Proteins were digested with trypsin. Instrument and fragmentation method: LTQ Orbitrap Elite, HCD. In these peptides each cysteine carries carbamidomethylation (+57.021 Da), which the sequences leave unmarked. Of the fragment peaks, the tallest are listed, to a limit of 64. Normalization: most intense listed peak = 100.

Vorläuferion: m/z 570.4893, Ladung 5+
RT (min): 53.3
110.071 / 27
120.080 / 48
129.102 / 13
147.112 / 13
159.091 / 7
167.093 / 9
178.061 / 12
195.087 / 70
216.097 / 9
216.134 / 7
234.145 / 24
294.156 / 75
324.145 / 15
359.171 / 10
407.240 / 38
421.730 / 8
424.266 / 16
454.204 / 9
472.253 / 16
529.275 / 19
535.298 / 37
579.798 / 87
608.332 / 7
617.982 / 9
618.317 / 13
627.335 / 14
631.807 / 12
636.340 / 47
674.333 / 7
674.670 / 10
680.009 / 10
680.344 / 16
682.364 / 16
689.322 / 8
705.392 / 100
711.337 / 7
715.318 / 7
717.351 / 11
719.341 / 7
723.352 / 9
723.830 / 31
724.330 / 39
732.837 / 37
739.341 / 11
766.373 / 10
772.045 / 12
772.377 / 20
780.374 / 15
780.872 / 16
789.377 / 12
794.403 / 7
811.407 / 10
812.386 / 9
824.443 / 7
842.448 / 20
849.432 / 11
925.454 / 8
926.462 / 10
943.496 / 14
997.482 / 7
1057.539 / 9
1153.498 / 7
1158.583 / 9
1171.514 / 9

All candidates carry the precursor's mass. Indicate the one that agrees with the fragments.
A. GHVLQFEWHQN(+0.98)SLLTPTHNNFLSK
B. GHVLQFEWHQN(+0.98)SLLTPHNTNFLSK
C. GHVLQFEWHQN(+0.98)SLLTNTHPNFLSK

Best fit: C

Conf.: 85%
Not ruled out: GHVLQFEWHQ(+0.98)NSLLTNTHPNFLSK, probability 15%
Matched peaks for the leading candidate:
- immonium H, 110.071
- immonium F, 120.080
- y1-H2O, 129.102
- y1, 147.112
- immonium W, 159.091
- a2, 167.093
- b2, 195.087
- int TN, 216.097
- y2-H2O, 216.134
- y2, 234.145
- b3, 294.156
- int WH, 324.145
- int PNF, 359.171
- b4, 407.240
- y7 2+, 421.730
- int TNTH, 454.204
- y8 2+, 472.253
- y9 2+, 529.275
- b5, 535.298
- y10 2+, 579.798
- y16 3+, 617.982
- y16 3+ isotope, 618.317
- y11-H2O 2+, 627.335
- b10 2+, 631.807
- y11 2+, 636.340
- y17 3+, 680.009
- y17 3+ isotope, 680.344
- b6, 682.364
- b11 2+, 689.322
- y6, 705.392
- b12-H2O 2+, 723.830
- b12-H2O 2+ isotope, 724.330
- b12 2+, 732.837
- y19 3+, 772.045
- y19 3+ isotope, 772.377
- b13-H2O 2+, 780.374
- b13-H2O 2+ isotope, 780.872
- b13 2+, 789.377
- b7, 811.407
- y7-H2O, 824.443
- y7, 842.448
- y15-NH3 2+, 849.432
- y16 2+, 926.462
- y8, 943.496
- b8, 997.482
- y9, 1057.539
- y10, 1158.583